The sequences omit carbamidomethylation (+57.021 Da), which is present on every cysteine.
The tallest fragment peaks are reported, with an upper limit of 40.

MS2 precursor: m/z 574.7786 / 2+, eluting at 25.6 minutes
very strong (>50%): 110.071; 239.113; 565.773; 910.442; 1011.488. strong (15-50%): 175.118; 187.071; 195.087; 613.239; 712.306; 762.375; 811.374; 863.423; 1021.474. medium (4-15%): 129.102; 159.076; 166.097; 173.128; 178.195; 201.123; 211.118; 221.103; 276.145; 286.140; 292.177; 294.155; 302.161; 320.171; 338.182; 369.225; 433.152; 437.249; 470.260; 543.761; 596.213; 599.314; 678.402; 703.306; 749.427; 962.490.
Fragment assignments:
Imm-H 110.071
int(TV-CO) 173.128
y1 175.118
int(TV) 201.123
a2 211.118
b2-H2O 221.103
b2 239.113
b3-H2O 320.171
b3 338.182
y3-NH3 433.152
b4 437.249
parent-H2O^2+ 565.773
y4-NH3 596.213
y4 613.239
y5 712.306
y6 811.374
y7 910.442
y8 1011.488
Possible sequences: {"HTVVVYCDR": "99%"}
Backbone bonds with an ion: 6 of 8; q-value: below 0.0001; Source protein: Dephospho-CoA kinase domain-containing protein (DCAKD, Q8WVC6); Protein's organism: Homo sapiens

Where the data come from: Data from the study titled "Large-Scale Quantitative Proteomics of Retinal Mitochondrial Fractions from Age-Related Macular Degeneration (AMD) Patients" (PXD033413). The sample was taken from Homo sapiens. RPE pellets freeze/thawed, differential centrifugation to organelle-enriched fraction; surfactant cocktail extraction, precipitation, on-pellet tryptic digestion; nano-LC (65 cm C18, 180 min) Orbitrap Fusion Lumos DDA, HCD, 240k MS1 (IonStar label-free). Sample conditions: material: retinal pigment epithelium, organelle-enriched fraction; clinical group: early AMD (Minnesota Grading System stage 2). The digesting enzyme was trypsin. Spectra were acquired on Orbitrap Fusion Lumos.